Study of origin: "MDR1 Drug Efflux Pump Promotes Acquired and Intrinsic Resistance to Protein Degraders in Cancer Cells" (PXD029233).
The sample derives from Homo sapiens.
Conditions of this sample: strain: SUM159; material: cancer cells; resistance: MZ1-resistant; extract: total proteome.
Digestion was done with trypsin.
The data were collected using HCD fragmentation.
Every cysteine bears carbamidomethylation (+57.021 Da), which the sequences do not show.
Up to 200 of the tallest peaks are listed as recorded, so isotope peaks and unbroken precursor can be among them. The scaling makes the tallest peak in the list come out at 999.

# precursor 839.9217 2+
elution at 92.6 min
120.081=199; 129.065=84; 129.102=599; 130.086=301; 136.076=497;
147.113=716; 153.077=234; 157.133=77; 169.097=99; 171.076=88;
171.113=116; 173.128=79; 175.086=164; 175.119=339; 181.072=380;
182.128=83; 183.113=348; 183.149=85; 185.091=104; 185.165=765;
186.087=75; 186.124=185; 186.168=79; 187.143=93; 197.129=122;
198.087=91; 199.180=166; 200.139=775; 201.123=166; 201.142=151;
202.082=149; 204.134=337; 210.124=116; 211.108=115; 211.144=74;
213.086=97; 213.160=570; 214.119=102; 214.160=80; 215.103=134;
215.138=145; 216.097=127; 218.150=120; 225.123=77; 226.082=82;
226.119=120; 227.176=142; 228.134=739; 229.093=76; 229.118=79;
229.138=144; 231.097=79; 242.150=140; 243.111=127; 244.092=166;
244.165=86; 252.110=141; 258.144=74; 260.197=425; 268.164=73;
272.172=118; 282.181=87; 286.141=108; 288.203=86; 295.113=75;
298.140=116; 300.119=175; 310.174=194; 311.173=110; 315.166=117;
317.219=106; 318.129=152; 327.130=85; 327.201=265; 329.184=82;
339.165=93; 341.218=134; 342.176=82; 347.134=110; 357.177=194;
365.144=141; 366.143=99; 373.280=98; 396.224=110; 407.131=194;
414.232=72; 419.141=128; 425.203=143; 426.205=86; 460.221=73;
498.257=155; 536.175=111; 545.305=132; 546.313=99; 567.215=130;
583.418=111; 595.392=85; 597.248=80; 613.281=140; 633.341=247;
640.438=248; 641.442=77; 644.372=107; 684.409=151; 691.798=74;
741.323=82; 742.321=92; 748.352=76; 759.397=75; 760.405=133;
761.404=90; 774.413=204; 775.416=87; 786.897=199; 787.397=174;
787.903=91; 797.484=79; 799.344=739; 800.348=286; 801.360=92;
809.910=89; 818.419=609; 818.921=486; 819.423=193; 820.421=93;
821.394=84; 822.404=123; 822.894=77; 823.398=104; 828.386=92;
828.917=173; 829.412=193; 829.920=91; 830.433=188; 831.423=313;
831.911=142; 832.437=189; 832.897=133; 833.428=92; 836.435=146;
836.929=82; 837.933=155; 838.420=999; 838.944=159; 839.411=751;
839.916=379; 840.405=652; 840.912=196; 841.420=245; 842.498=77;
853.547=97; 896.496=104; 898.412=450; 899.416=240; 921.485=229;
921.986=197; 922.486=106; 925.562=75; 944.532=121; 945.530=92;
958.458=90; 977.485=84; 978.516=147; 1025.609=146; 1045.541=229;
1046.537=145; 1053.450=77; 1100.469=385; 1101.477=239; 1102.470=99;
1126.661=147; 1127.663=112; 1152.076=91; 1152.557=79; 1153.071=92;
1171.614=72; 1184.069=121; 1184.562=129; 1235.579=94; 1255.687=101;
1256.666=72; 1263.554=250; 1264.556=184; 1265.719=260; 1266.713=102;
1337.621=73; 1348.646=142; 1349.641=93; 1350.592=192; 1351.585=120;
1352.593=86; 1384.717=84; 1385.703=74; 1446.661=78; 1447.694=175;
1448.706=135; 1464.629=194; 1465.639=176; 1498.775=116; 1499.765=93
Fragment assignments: [(147.113, "y1 +K"), (260.197, "y2 +I"), (373.280, "y3 +I"), (583.418, "y5 +PL"), (640.438, "y6 +G"), (853.547, "y8 +NV"), (1255.687, "y12"), (1498.775, "y14 +NE"), (181.072, "b1 +[Carbamyl]-H"), (295.113, "b2 +N"), (597.248, "b11 2+"), (129.102, "y1-H2O"), (130.086, "y1-NH3"), (407.131, "b3-NH3"), (536.175, "b4-NH3"), (153.077, "a1"), (641.442, "y6 13C")]
Interpretation: [Carbamyl]-HNEETGDNVGPLIIK
Confidence in the match: 90%
PTMs: carbamylation on the N-terminus
Formula: C71H115N21O26
Monoisotopic mass: 1677.8322 Da
Error: -2.0 ppm
Explained intensity: 11%
Protein match: CDGSH iron-sulfur domain-containing protein 1 (CISD1, Q9NZ45)
Protein positions: 90-104
Observed mass: 1677.829 Da
Residues whose order the peaks leave open: E4-D7, N8-V9